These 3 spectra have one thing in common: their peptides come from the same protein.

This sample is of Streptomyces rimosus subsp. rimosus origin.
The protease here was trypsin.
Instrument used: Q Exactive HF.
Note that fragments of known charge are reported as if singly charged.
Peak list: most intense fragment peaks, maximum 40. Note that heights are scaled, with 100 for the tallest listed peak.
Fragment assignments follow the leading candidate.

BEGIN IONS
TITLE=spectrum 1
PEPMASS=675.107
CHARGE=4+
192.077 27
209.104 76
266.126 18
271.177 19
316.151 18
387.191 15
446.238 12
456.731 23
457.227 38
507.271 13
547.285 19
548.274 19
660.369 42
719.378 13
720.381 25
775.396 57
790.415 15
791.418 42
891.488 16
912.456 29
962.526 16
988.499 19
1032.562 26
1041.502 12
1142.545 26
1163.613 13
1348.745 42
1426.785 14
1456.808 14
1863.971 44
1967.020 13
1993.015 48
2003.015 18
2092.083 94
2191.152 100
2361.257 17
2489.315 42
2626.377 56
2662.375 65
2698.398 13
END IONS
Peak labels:
y4: 446.238
y5: 547.285
y6: 660.369
y7: 775.396
y8: 912.456
y8(2+): 456.731
y9: 1041.502
y10: 1142.545
y18: 1863.971
y19: 1993.015
y20: 2092.083
y21: 2191.152
y23: 2361.257
y25: 2489.315
y26: 2626.377
b2: 209.104
b3: 266.126
b6: 507.271
b16: 1456.808
y19-NH3(2+): 988.499
internal DLTG: 387.191
Candidates, best first:
- AHGAGIVVEGGRPVGVVTEHDLTGVDR: 99%

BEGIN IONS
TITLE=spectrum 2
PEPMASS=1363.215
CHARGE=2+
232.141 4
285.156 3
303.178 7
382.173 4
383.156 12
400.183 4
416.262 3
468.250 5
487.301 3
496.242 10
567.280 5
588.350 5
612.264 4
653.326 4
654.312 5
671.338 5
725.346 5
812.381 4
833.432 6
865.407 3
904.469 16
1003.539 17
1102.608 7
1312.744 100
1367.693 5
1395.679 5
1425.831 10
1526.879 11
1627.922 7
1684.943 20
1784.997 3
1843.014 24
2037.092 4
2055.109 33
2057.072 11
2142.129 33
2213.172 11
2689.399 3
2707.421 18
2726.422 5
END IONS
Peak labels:
y2: 232.141
y3: 303.178
y4: 416.262
y5: 487.301
y6: 588.350
y8: 833.432
y9: 904.469
y10: 1003.539
y11: 1102.608
y13: 1312.744
y14: 1425.831
y15: 1526.879
y16: 1627.922
y17: 1684.943
y19: 1843.014
y21: 2055.109
y22: 2142.129
y23: 2213.172
b3: 285.156
b4: 400.183
b7: 671.338
y21-H2O: 2037.092
b4-H2O: 382.173
b4-NH3: 383.156
b5-NH3: 496.242
b6-NH3: 567.280
b7-H2O: 653.326
b7-NH3: 654.312
b9-H2O: 865.407
b15-H2O: 1395.679
Candidates, best first:
- QGVDLASPDGTGTTIPLVVANMTAIAGR: 99%

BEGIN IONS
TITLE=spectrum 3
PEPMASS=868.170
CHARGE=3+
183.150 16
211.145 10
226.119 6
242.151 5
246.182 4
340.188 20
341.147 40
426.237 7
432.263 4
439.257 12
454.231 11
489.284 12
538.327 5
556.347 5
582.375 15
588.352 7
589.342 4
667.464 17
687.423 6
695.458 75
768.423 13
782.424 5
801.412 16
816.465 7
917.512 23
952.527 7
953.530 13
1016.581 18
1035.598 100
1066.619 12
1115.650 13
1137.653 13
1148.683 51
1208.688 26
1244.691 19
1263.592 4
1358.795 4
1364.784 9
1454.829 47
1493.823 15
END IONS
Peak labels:
y2: 246.182
y3: 432.263
y4: 489.284
y5: 588.352
y6: 687.423
y7: 816.465
y8: 917.512
y9: 1016.581
y10: 1115.650
y11: 1244.691
y13: 1454.829
b6: 582.375
b7: 695.458
b10: 1035.598
b11: 1148.683
a7: 667.464
internal IP-CO: 183.150
internal IP: 211.145
internal PQ: 226.119
internal PIE: 340.188
internal PQD: 341.147
internal DIPI: 439.257
internal IPQD: 454.231
internal PIEVV: 538.327
Candidates, best first:
- RGGLVVIPQDIPIEVVTEVVGWVK: 99%

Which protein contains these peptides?
GMP reductase (guaB3, A0ABY3ZAC7).

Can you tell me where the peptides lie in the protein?
QGVDLASPDGTGTTIPLVVANMTAIAGR (31-58), RGGLVVIPQDIPIEVVTEVVGWVK (67-90), AHGAGIVVEGGRPVGVVTEHDLTGVDR (119-145).

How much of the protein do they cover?
Residues covered: 79; residues in the protein: 479; coverage: 16%.